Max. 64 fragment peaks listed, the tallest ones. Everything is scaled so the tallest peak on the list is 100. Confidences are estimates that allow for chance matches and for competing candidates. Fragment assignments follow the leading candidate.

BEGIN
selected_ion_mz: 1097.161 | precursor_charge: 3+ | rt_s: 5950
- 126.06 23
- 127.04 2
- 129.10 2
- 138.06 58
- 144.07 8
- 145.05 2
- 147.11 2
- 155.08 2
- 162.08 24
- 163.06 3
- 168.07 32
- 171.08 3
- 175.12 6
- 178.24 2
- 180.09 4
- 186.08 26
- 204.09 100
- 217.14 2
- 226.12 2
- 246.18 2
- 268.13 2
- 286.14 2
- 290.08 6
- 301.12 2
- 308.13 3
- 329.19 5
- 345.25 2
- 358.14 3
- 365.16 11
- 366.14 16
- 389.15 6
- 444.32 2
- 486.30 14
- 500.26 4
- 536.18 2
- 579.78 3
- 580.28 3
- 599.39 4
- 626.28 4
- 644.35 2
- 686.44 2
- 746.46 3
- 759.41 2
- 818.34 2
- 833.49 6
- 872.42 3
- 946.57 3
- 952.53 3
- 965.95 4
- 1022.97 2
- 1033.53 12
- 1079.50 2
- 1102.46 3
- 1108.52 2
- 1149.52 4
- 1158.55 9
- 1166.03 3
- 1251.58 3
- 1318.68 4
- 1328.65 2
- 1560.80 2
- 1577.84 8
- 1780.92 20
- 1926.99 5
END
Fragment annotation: y1+ = 175.12, y4+ = 486.30, y5+ = 599.39, y6+ = 746.46, y7+ = 833.49, y8+ = 946.57, a2+ = 217.14, HexNAc fragment = 138.06, HexNAc fragment = 144.07, HexNAc-2H2O = 168.07, HexNAc-H2O = 186.08, HexNAc = 204.09, HexHexNAc = 366.14, Y0+ = 1577.84, Y1+ = 1780.92, Y1+Fuc+ = 1926.99, int ENG = 301.12
Candidates:
1. MIENGSLSFLPTLR, glycosylated (about 1712 Da of glycan, composition uncertain) (very likely, 90%)
Measured neutral mass: 3288.461 Da

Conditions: Sample organism: Homo sapiens. Sample conditions: material: intervertebral disc; extract: 4M guanidine hydrochloride extract, tryptic peptides; fraction: high pH reversed-phase fraction 2. enzyme=trypsin. The measurements used Orbitrap Fusion Lumos as the mass spectrometer and HCD for fragmentation.